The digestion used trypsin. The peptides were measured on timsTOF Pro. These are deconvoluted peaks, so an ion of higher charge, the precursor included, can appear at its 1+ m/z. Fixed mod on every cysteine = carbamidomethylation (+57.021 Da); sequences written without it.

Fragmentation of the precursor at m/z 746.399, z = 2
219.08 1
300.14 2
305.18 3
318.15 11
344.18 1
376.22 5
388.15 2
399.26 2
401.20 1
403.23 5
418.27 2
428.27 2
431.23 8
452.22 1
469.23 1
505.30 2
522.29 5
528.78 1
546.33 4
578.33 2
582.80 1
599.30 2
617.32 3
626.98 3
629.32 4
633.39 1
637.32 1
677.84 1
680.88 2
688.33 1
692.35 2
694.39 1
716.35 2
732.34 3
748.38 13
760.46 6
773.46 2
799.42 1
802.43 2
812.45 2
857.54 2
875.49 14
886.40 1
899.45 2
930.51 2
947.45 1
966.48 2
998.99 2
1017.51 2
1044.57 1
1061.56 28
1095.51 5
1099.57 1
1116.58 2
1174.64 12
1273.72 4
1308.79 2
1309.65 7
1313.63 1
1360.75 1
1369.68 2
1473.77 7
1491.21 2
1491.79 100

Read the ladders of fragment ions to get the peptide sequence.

Precursor: m/z 746.399; charge: 2+; neutral mass: 1490.783 Da.

We read the y series from the C-terminus, starting from water plus a proton (19.018):
y 305.18: +286.16 = unidentified residues
y 376.22: +71.04 = A
y 546.33: +170.11 = a gap that fits A + V, or G + L/I (order open)
y 760.46: +214.13 = a gap that fits L/I + T (order open)
y 875.49: +115.03 = D
y 1061.56: +186.07 = W
y 1174.64: +113.08 = L/I
y 1273.72: +99.08 = V
y 1360.75: +87.03 = S
What is left from the last y ion to MH+: 131.04 = M

b series, read from the N-terminus, starting from a proton (1.007):
b2 219.08: +218.07 = a gap that fits A + M(+15.99), or M + S (order open)
b3 318.15: +99.07 = V
b4 431.23: +113.08 = L/I
b6 732.34: +301.11 = a gap that fits D + W (order open)
b 1017.51: +285.17 = unidentified residues
b 1116.58: +99.07 = V

Joining the ladders at b 1017.51 and y 546.33: 71.04 = A

Combined: MSVLWD<214.13>AVA<286.16>. These steps give only the mass of each gap. L stands for leucine or isoleucine, which have the same mass.

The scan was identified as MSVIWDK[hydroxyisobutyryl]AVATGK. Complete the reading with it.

Gap 214.13 -> K[hydroxyisobutyryl] (214.132)
Gap 286.16 -> TGK (286.164)
Its calculated mass is 1490.780 Da, and the precursor gives 1490.783.

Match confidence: fairly high, 90%
Explained peaks:
m/z 219.08: b2
m/z 300.14: b3-H2O
m/z 305.18: y3
m/z 318.15: b3
m/z 376.22: y4
m/z 431.23: b4
m/z 522.29: y9-H2O²⁺
m/z 546.33: y6
m/z 599.30: b5-H2O
m/z 680.88: y12²⁺
m/z 732.34: b6
m/z 760.46: y7
m/z 875.49: y8
m/z 1017.51: b8
m/z 1061.56: y9
m/z 1099.57: b9-NH3
m/z 1116.58: b9
m/z 1174.64: y10
m/z 1273.72: y11
m/z 1360.75: y12
m/z 1491.79: parent